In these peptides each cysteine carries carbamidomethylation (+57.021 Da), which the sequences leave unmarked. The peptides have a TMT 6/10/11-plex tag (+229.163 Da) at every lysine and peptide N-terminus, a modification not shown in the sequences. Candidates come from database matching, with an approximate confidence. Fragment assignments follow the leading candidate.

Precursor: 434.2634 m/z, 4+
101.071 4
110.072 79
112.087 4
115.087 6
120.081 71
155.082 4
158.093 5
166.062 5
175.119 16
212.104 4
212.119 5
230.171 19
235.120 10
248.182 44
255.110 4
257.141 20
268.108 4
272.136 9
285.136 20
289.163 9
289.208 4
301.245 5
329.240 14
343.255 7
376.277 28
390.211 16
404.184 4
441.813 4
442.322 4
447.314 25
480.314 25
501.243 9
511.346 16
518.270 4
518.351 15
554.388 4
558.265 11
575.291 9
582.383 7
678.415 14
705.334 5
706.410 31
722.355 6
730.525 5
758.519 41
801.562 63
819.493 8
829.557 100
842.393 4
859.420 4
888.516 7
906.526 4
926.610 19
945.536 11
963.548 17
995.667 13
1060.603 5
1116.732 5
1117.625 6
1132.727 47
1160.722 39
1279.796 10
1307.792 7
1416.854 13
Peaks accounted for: 376.277 (y1 +K), 447.314 (y2 +A), 518.351 (y3 +A), 343.255 (b1 +L), 480.314 (b2 +H), 706.410 (b4 +PE), 819.493 (b5 +L), 906.526 (b6 +S), 963.548 (b7 +G), 1060.603 (b8 +P), 1117.625 (b9 +G), 888.516 (b6-H2O), 945.536 (b7-H2O), 678.415 (a4), 212.104 (internal GPG), 110.072 (H immonium), 230.171 (tag ion)
Assignment: LHPELSGPGVAAK - 0.99
PTMs: only the fixed ones; Elemental formula: C73[13C]8H134N18[15N]2O21; Monoisotopic mass: 1733.0241 Da; Mass error: +0.2 ppm; Bond coverage: 11 of 12; Observed mass: 1733.024 Da

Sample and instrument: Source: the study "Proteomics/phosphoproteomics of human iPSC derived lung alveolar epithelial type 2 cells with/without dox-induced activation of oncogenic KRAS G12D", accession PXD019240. organism=Homo sapiens. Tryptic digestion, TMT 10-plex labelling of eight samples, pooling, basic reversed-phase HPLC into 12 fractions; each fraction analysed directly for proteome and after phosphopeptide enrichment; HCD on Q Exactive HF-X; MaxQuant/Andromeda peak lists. Experimental condition: strain: iPSC line with NKX2-1 GFP and SFTPC tdTomato reporters; material: iPSC-derived alveolar epithelial type 2 cells; genotype: doxycycline-inducible KRAS G12D in AAVS1; extract: whole proteome; tmt mix: doxycycline vs vehicle. Cleaved with trypsin. Measurements were performed with Q Exactive HF-X as the instrument. Note that fragments of known charge are reported as if singly charged.